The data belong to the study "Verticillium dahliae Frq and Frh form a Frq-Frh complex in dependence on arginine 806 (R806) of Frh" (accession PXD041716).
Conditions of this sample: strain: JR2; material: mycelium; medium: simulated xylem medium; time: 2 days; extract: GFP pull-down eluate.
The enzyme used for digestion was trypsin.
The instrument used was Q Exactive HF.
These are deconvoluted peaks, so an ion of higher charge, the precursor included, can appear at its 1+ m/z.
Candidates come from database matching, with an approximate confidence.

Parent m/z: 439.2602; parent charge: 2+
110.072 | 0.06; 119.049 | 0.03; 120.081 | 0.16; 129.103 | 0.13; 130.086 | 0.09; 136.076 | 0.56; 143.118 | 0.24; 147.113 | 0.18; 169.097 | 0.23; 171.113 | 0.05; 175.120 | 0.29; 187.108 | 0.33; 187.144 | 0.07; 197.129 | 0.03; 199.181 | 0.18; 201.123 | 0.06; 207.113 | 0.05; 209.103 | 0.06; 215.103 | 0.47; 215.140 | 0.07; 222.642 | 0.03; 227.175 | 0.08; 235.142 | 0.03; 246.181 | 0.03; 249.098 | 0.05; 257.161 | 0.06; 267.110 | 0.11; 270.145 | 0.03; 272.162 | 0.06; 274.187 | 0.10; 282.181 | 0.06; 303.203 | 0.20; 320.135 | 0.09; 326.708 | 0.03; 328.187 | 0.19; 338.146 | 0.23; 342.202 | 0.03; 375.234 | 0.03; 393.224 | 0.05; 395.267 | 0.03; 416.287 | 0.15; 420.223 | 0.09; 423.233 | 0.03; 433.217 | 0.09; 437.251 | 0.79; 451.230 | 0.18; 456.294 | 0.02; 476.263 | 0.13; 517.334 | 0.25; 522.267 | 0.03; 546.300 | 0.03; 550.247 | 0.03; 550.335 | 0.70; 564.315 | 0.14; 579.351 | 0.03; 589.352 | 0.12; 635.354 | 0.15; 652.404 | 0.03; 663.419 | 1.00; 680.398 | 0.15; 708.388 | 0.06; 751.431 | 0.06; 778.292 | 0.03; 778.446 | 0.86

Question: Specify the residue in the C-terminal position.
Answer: K, lysine.

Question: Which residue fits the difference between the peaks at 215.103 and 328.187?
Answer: The interval measures 113.084 and matches leucine or isoleucine (L/I), residue mass 113.084.

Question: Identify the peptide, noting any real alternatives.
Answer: VDIFKQK
Posterior probability: 90%

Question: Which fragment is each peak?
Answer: y1 (147.113); y4 (550.335); y5 (663.419); y6 (778.446); b2 (215.103); b3 (328.187); y1-H2O (129.103); y1-NH3 (130.086); y2-H2O (257.161); a2 (187.108); Imm-F (120.081)

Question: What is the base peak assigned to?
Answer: That's y5 at m/z 663.419, in other words the last 5 residues (IFKQK), charge 1+.